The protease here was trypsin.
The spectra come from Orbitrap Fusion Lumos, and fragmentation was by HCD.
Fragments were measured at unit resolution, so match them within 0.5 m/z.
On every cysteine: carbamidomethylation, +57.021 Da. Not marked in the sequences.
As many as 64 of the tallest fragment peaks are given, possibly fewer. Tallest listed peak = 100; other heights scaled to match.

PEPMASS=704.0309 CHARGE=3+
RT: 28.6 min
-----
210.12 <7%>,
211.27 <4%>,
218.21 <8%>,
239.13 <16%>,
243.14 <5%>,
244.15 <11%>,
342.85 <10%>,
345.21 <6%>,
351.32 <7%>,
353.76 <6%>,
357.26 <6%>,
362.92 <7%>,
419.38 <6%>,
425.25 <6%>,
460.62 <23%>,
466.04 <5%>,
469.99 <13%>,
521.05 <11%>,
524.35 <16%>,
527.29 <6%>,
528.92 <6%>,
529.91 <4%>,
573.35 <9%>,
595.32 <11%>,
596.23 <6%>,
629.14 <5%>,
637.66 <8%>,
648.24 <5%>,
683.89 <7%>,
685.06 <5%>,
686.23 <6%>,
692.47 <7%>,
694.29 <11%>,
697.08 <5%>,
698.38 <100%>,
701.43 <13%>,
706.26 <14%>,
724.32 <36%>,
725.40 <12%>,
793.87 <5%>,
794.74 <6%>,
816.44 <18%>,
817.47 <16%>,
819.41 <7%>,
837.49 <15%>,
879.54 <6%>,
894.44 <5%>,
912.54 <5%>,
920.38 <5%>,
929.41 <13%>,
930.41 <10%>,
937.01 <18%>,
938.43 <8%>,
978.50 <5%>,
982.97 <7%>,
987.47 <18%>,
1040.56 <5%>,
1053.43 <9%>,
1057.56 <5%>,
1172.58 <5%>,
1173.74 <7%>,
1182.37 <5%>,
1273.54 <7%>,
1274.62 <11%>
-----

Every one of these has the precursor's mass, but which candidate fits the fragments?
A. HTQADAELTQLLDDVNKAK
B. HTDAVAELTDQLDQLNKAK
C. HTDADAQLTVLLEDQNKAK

B. Matching b and y ions: 5 for A, 30 for B and 9 for C.

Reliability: high, 99%
Fragment matches:
218.21: y2
239.13: b2
351.32: y6 2+
425.25: b4
469.99: b9 2+
524.35: b5
527.29: b10 2+
573.35: y5
595.32: b6
694.29: y12 2+
698.38: precursor-H2O 3+
701.43: y6
706.26: b7-H2O
724.32: b7
725.40: b7 iso1
793.87: y14 2+
816.44: y7
819.41: b8-H2O
837.49: b8
912.54: y8-NH3
929.41: y8
938.43: b9
987.47: y18 2+
1040.56: y9-NH3
1053.43: b10
1057.56: y9
1172.58: y10
1273.54: y11